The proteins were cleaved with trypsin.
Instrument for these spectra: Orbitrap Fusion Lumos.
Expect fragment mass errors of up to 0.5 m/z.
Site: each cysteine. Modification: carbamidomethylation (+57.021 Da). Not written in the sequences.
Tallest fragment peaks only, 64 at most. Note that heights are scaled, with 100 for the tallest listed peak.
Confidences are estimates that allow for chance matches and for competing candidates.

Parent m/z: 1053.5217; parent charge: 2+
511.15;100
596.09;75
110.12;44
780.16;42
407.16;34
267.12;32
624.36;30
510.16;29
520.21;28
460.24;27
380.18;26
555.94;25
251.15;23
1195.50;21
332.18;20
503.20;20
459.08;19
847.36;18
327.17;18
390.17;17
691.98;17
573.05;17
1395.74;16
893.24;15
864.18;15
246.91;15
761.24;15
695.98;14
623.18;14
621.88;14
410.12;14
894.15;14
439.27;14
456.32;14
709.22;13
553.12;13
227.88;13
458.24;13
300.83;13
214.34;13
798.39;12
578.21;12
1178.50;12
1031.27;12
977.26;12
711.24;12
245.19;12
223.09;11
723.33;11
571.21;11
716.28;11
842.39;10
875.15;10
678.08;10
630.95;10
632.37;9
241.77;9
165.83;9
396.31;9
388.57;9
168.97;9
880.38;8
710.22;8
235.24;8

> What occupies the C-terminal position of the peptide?
K = lysine.

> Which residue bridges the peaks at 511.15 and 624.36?
The spacing comes out at 113.21. That corresponds to leucine or isoleucine (L/I), residue mass 113.08.

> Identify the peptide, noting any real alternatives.
MLEHLSSLPTQMDYKGQK (0.99)

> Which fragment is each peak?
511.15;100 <b(4)>
596.09;75 <?>
110.12;44 <imm(H)>
780.16;42 <b(7)-H2O>
407.16;34 <?>
267.12;32 <?>
624.36;30 <b(5)>
510.16;29 <?>
520.21;28 <?>
460.24;27 <y(4)>
380.18;26 <?>
555.94;25 <?>
251.15;23 <?>
1195.50;21 <y(10)>
332.18;20 <y(3)>
503.20;20 <?>
459.08;19 <?>
847.36;18 <?>
327.17;18 <?>
390.17;17 <?>
691.98;17 <?>
573.05;17 <?>
1395.74;16 <y(12)>
893.24;15 <?>
864.18;15 <?>
246.91;15 <?>
761.24;15 <?>
695.98;14 <?>
623.18;14 <y(5)>
621.88;14 <?>
410.12;14 <?>
894.15;14 <?>
439.27;14 <?>
456.32;14 <?>
709.22;13 <?>
553.12;13 <?>
227.88;13 <?>
458.24;13 <?>
300.83;13 <?>
214.34;13 <?>
798.39;12 <b(7)>
578.21;12 <?>
1178.50;12 <y(10)-NH3>
1031.27;12 <?>
977.26;12 <?>
711.24;12 <b(6)>
245.19;12 <b(2)>
223.09;11 <?>
723.33;11 <?>
571.21;11 <?>
716.28;11 <?>
842.39;10 <?>
875.15;10 <?>
678.08;10 <?>
630.95;10 <?>
632.37;9 <?>
241.77;9 <?>
165.83;9 <?>
396.31;9 <?>
388.57;9 <?>
168.97;9 <?>
880.38;8 <?>
710.22;8 <?>
235.24;8 <?>

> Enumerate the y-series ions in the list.
y3, y4, y5, y10 and y12.